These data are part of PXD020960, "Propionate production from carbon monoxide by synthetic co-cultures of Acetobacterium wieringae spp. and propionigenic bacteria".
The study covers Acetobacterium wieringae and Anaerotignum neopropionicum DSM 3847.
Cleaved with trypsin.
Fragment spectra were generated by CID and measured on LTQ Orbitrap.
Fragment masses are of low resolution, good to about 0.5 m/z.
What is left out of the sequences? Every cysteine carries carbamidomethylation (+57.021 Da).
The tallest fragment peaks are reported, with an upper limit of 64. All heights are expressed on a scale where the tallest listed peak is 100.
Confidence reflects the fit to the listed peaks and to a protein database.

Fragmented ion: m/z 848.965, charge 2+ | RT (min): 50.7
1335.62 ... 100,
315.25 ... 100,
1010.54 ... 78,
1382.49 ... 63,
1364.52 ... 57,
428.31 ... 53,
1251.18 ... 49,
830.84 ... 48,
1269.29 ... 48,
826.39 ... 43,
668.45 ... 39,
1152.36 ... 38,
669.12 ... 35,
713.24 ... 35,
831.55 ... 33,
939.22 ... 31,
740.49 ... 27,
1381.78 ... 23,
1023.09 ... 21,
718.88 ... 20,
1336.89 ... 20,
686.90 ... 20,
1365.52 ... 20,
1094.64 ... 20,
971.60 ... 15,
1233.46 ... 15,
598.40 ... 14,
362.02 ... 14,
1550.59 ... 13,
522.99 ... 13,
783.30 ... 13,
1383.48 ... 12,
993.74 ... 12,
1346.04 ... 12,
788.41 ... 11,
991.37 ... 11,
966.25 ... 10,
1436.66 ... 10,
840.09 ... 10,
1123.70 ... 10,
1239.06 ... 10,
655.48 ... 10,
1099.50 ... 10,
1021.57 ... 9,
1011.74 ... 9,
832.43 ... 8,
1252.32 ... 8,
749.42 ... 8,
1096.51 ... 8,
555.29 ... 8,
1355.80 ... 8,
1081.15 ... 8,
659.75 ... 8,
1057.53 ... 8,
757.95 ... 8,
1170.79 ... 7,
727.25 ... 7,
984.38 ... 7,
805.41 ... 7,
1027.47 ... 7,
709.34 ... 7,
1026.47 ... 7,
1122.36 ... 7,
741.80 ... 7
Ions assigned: 315.25 (y(3)), 362.02 (b(3)), 428.31 (y(4)), 598.40 (y(6)), 668.45 (y(13)^2+), 669.12 (b(6)-18), 686.90 (b(6)), 713.24 (y(7)), 718.88 (y(14)^2+), 757.95 (b(7)), 826.39 (y(8)), 840.09 (precursor-18^2+), 939.22 (y(9)), 966.25 (b(9)-18), 984.38 (b(9)), 1010.54 (y(10)), 1099.50 (b(10)), 1123.70 (y(11)), 1152.36 (b(11)-18), 1269.29 (b(12)), 1335.62 (y(13)), 1364.52 (b(13)-18), 1365.52 (b(13)-18 iso1), 1382.49 (b(13)), 1383.48 (b(13) iso1), 1436.66 (y(14)), 1550.59 (b(15))
Proposed sequence: EMTPDIALLDAVIPAK, secure
Modified residues: none; Molecular formula: C76H129N17O24S; Monoisotopic mass: 1695.9117 Da; Intensity explained: 64%; Backbone bonds with an ion: 11 of 15; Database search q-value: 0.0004; Protein: Iron-containing alcohol dehydrogenase (FXB42_01820, A0A5D0WWM4); Protein positions: 166-181; Taxon: Acetobacterium wieringae; Precursor neutral mass: 1695.915 Da; Peptide ends: one end was not made by the enzyme; Stretches of unproven order: E1-M2, P4-D5, A11-V12, P14-A15